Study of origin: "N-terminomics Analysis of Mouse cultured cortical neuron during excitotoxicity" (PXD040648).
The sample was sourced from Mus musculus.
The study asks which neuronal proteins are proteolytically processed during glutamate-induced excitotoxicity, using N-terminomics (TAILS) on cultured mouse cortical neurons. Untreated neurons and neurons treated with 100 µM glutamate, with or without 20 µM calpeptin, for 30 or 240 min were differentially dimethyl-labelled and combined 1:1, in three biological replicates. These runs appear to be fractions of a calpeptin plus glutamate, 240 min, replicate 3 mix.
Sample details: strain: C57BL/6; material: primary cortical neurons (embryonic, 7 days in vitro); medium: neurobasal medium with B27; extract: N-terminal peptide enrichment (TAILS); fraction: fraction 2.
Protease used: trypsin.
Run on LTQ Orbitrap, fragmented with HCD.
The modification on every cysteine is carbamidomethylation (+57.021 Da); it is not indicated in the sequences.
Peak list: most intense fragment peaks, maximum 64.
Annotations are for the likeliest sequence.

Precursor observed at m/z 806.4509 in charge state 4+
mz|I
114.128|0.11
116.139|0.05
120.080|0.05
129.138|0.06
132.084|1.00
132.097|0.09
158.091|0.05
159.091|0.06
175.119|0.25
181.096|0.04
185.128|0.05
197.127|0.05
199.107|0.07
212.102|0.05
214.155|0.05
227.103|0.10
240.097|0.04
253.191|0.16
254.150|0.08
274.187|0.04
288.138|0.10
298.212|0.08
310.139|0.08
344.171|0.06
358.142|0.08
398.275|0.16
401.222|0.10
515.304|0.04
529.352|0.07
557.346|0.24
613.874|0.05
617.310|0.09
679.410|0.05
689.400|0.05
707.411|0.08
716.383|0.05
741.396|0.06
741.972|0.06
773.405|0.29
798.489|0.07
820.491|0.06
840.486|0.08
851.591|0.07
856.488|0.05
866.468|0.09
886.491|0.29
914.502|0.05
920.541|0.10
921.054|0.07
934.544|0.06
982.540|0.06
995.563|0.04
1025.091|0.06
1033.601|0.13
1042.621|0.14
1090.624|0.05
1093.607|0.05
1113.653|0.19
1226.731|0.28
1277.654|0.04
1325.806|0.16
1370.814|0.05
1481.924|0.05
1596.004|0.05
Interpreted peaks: 175.119 y1 +R; 617.310 y5; 716.383 y6 +V; 773.405 y7 +G; 886.491 y8 +L; 1042.621 y9 +K[Dimethyl]; 1113.653 y10 +A; 1226.731 y11 +L; 613.874 y11++; 1325.806 y12 +V; 1481.924 y13 +K[Dimethyl]; 798.489 y14++ +N; 920.541 y16++ +ML; 1033.601 y18++ +PE; 689.400 y18+++; 1090.624 y19++ +N; 288.138 b2 +[Dimethyl]-MQ; 401.222 b3 +L; 557.346 b4 +K[Dimethyl]; 158.091 y1-NH3; 344.171 y2-NH3; 1025.091 y18-NH3++; 1093.607 b9-CH4SO; 132.084 a1; 529.352 a4; 185.128 int(LA); 199.107 int(PE-CO); 212.102 int(NP); 227.103 int(PE); 358.142 int(PEM); 398.275 int(QLK[Dimethyl]); 515.304 int(MLNK[Dimethyl]); 741.396 int(PEMLNK[Dimethyl]); 159.091 immonium W
Assignment: [Dimethyl]-MQLK[Dimethyl]PM[Oxidation]EINPEMLNK[Dimethyl]VLAK[Dimethyl]LGVAGQWR [highly likely]
Modified residues: dimethylation on the N-terminus, dimethylation on K4, oxidation on M6, dimethylation on K15 and dimethylation on K19; Elemental formula: C146H248N38O37S3; Matched intensity: 70%; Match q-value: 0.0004; From protein: Ubiquitin carboxyl-terminal hydrolase isozyme L1 (Uchl1, Q9R0P9); Residues: 1-27; Neutral mass: 3221.774 Da